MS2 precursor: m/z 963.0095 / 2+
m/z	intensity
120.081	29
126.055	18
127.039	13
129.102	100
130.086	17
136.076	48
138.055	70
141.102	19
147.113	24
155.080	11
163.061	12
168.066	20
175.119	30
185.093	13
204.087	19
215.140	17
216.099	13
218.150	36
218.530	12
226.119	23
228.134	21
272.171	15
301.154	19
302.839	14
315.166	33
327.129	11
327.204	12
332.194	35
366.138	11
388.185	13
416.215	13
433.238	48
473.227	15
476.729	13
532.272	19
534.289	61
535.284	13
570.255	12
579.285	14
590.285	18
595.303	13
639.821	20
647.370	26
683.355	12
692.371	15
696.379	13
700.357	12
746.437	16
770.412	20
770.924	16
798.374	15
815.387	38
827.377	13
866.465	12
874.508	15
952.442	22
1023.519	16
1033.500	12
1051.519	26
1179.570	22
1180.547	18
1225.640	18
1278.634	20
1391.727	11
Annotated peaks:
y1 147.113
y2 218.150
y3 332.194
y4 433.238
y5 534.289
y6 647.370
y7 746.437
y8 874.508
y11 1225.640
b3 301.154
b5 473.227
b7 700.357
b8 815.387
b9 952.442
b9²⁺ 476.729
b10 1051.519
b11 1179.570
b11²⁺ 590.285
b12 1278.634
b12²⁺ 639.821
b13 1391.727
b13²⁺ 696.379
y1-H2O 129.102
y1-NH3 130.086
y3-NH3 315.166
y4-NH3 416.215
b6-NH3 570.255
b8-NH3 798.374
b10-H2O 1033.500
a10 1023.519
int LT 215.140
int TN 216.099
int NL 228.134
int VQV 327.204
ID: KGDATNLDHVQVLTTNAK (0.99)
PTMs: none; Chemical formula: C81H137N25O29; Monoisotopic mass: 1924.0014 Da; Intensity explained: 59%; Bond coverage: 13 of 17; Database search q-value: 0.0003; Observed mass: 1924.004 Da; Stretches of unproven order: K1-D3, A4-T5, N6-L7

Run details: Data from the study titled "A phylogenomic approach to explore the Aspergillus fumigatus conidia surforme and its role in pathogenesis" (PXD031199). Sample details: material: conidial surface peptides (trypsin shaving); medium: potato dextrose agar. Proteolysis: trypsin. Instrument of acquisition: Q Exactive HF.